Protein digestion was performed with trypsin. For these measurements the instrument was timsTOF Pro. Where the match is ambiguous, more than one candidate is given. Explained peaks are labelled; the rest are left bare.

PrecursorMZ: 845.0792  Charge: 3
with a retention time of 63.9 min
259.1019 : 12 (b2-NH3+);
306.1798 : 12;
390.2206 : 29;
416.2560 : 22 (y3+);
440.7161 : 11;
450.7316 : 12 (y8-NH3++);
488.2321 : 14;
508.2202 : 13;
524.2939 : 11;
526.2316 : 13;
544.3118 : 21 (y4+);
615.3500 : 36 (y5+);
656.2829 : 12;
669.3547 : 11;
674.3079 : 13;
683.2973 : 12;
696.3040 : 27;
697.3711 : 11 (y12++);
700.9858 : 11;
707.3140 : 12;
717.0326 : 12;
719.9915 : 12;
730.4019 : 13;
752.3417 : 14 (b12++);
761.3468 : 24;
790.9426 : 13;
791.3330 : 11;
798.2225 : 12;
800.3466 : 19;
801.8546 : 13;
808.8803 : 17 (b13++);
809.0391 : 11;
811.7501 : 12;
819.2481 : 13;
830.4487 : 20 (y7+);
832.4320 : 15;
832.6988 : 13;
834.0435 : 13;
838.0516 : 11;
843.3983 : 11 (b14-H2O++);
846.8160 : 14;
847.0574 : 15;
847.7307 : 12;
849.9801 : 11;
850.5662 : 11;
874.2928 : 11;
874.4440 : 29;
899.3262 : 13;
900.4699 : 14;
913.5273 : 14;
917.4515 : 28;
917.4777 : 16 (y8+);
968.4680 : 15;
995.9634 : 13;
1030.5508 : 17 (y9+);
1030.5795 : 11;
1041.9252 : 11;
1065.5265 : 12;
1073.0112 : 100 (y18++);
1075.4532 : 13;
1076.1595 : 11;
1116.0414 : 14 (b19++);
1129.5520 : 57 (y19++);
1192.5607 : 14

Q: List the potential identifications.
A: FQLPDWHTN(deam)SYLLSTNAQLQR (good)

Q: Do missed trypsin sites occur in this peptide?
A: Count: 0.